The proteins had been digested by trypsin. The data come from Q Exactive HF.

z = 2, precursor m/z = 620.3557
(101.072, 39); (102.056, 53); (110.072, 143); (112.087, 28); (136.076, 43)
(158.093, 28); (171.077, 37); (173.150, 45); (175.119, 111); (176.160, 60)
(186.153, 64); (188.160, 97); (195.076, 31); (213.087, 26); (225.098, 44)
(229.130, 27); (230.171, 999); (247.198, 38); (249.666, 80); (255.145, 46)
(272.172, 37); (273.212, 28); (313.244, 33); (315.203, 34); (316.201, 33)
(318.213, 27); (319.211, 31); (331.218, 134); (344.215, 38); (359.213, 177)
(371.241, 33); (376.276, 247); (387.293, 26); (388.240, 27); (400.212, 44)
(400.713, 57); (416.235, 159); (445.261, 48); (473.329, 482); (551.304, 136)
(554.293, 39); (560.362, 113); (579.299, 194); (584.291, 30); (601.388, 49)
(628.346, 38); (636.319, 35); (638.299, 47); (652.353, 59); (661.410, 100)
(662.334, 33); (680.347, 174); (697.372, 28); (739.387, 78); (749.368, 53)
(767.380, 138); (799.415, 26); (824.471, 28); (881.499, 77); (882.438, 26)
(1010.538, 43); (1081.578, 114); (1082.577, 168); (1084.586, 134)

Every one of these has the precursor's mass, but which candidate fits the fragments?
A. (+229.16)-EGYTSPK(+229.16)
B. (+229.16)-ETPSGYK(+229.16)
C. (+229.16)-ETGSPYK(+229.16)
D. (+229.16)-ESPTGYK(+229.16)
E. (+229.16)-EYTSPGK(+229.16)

Candidate A, (+229.16)-EGYTSPK(+229.16).

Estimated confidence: 99%
Ion assignments:
102.056  imm(E)
136.076  imm(Y)
230.171  intact tag
331.218  a1
359.213  b1
376.276  y1
388.240  a2
416.235  b2
473.329  y2
551.304  a3
560.362  y3
579.299  b3
652.353  a4
661.410  y4
662.334  b4-H2O
680.347  b4
739.387  a5
749.368  b5-H2O
767.380  b5
824.471  y5
881.499  y6